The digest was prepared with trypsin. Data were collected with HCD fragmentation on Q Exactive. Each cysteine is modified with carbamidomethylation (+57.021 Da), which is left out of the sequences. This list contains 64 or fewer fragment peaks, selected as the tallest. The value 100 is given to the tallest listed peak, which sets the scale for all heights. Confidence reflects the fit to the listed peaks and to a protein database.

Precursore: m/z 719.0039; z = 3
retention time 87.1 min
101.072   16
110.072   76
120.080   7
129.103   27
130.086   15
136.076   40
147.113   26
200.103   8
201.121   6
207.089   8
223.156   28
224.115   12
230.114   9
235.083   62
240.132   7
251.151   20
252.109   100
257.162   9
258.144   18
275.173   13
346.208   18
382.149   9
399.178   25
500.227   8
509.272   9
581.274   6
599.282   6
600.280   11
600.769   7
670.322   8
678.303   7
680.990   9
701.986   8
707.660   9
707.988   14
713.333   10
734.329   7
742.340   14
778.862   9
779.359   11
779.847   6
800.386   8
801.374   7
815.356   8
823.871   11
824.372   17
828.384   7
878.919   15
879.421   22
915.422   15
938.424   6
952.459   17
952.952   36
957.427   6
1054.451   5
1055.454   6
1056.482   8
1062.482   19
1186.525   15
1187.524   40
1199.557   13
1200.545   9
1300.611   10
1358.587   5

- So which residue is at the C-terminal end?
  The residue is lysine (K).

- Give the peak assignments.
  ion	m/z
y1	147.113
y2	275.173
y3	346.208
y4	509.272
y6	800.386
y7	915.422
y8	1062.482
y9	1199.557
y9++	600.280
y13++	778.862
y14++	828.384
y15++	878.919
y16++	952.459
y17+++	680.990
b2	252.109
b3	399.178
b4	500.227
b5	599.282
b6	670.322
b12++	678.303
b13++	742.340
b14++	823.871
y1-H2O	129.103
y1-NH3	130.086
y2-H2O	257.162
y2-NH3	258.144
y12-H2O++	734.329
b2-NH3	235.083
b3-NH3	382.149
b5-H2O	581.274
b14-NH3++	815.356
a2	224.115
precursor-NH3+++	713.333
int(AQ)	200.103
Imm-Q	101.072
Imm-H	110.072
Imm-F	120.080
Imm-Y	136.076
y13++ isotope	779.359
b14++ isotope	824.372
y15++ isotope	879.421
y16++ isotope	952.952

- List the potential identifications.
  NHFTVAQSAHFDQYYAQK (confident)